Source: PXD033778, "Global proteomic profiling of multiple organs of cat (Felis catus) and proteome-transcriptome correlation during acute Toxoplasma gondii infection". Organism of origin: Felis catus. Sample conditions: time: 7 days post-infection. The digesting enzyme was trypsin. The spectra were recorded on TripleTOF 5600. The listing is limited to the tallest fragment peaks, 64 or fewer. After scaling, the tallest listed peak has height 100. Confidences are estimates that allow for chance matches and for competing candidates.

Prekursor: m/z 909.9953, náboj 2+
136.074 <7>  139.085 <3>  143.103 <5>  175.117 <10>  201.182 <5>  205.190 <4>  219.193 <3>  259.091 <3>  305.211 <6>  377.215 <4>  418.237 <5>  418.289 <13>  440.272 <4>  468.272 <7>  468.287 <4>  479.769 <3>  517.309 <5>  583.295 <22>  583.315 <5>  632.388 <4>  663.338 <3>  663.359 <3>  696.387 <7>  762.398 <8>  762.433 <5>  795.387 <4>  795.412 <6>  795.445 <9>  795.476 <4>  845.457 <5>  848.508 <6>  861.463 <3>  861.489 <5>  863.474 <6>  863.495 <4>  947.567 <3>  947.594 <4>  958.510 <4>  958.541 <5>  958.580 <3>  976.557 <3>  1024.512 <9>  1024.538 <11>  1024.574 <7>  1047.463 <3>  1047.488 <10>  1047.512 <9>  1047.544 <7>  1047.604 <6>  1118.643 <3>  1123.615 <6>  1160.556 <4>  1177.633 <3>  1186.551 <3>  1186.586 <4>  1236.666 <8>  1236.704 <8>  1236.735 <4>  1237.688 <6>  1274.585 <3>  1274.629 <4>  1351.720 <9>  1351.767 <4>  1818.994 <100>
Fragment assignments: 175.12 = y1 +R | 377.22 = y3 +TT | 663.34 = y6 +ASQ | 762.40 = y7 +V | 861.49 = y8 +V | 1024.54 = y9 +Y | 1123.62 = y10 +V | 1236.70 = y11 +L | 1351.72 = y12 +D | 468.27 = b1 +[+304.2054]-Y | 583.30 = b2 +D | 696.39 = b3 +L | 795.45 = b4 +V | 958.51 = b5 +Y | 440.27 = a1 | 136.07 = immonium Y | 305.21 = tag ion
Top hit: [+304.2054]-YDLVYVVASQTTR
Probability: 99%
Explained intensity: 28%
Bond coverage: 9 of 12
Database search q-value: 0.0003
Protein match: VWFD domain-containing protein (FCGBP, A0ABI8AHQ9)
Position in protein: 308-320
Protein's organism: Felis catus
Neutral mass: 1817.976 Da
Order not shown by the fragments: A8-Q10